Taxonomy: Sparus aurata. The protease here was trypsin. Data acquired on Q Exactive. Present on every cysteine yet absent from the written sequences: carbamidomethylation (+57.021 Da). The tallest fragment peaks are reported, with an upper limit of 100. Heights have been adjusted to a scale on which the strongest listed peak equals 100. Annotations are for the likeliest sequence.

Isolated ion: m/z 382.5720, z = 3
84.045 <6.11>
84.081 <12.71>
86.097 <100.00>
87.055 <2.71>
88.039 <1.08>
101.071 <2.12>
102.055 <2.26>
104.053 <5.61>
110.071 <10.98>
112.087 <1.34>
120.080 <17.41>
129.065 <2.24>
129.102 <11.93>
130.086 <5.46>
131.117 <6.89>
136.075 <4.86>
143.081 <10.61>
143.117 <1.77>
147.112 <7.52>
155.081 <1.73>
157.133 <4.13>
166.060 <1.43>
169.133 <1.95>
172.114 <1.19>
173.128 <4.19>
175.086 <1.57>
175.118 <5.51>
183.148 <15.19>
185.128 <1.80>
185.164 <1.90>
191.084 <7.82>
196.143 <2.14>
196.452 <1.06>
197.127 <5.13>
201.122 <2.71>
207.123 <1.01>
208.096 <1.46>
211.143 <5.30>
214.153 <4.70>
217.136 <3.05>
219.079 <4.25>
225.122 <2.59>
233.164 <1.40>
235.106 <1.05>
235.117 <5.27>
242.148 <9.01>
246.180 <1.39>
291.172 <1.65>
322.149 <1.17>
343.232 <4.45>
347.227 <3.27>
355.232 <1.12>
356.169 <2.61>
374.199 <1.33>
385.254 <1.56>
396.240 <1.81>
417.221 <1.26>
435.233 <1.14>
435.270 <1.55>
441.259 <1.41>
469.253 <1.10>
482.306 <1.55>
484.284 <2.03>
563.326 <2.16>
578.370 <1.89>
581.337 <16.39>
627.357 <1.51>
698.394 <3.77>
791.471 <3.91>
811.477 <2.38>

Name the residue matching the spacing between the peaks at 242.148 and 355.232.
The match is leucine or isoleucine (L/I): gap 113.084, residue mass 113.084.

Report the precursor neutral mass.
With 1.00728 as the proton mass, (m/z − 1.00728) × 3 = 1144.694 Da.

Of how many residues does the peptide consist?
It has 10 residues.

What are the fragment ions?
m/z 147.112: y1
m/z 347.227: y3
m/z 484.284: y4
m/z 581.337: y5
m/z 291.172: y5++
m/z 791.471: y7
m/z 396.240: y7++
m/z 242.148: b2
m/z 355.232: b3
m/z 129.102: y1-H2O
m/z 130.086: y1-NH3
m/z 563.326: y5-H2O
m/z 225.122: b2-NH3
m/z 214.153: a2
m/z 173.128: int SL-CO
m/z 183.148: int IP-CO
m/z 201.122: int SL
m/z 207.123: int PH-CO
m/z 211.143: int IP
m/z 235.117: int PH
m/z 322.149: int PHS
m/z 435.233: int IPHS
m/z 84.045: imm Q-NH3
m/z 84.081: imm K-NH3
m/z 86.097: imm L/I
m/z 101.071: imm Q
m/z 110.071: imm H

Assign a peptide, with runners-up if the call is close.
{"LQIPIPHSLK": "99%"}

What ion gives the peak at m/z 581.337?
The ion y5 accounts for m/z 581.337: the last 5 residues (PHSLK), charge 1+.

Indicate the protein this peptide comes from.
Mediator of RNA polymerase II transcription subunit 23 (MED23, A0A671X5B4), residues 455 to 464.